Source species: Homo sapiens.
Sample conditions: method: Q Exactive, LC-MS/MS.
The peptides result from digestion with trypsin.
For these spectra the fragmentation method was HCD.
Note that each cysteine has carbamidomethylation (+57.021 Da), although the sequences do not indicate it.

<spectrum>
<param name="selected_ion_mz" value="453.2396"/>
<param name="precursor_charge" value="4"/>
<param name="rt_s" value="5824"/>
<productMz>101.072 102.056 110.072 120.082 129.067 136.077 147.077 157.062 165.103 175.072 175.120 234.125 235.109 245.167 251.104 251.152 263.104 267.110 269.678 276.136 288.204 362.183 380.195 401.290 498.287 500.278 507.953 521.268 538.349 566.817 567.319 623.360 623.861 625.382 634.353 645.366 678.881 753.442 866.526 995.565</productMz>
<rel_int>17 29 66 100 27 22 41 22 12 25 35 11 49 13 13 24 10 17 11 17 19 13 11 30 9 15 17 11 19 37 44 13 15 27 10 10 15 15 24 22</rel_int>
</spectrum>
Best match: SSDFQLHELQSHLLR 99%
Chemical formula: C79H124N24O25; Theoretical neutral mass: 1808.9169 Da; Precursor error: +6.8 ppm; Share of listed intensity explained: 83%; Bond coverage: 11 of 14; Observed mass: 1808.929 Da; Residues whose order the peaks leave open: D3-Q5
Peak assignments: Imm-Q = 101.072 | Imm-E = 102.056 | Imm-H = 110.072 | Imm-F = 120.082 | a2 = 147.077 | b2-H2O = 157.062 | b2 = 175.072 | y1 = 175.120 | internal DF-CO = 235.109 | internal LH = 251.152 | internal DF = 263.104 | internal HE = 267.110 | y4++ = 269.678 | internal FQ = 276.136 | y2 = 288.204 | internal LHE-H2O = 362.183 | internal LHE = 380.195 | y3 = 401.290 | y8++ = 498.287 | y4 = 538.349 | y9++ = 566.817 | y9++ M+1 = 567.319 | y10++ = 623.360 | y10++ M+1 = 623.861 | y5 = 625.382 | y11-NH3++ = 678.881 | y6 = 753.442 | y7 = 866.526 | y8 = 995.565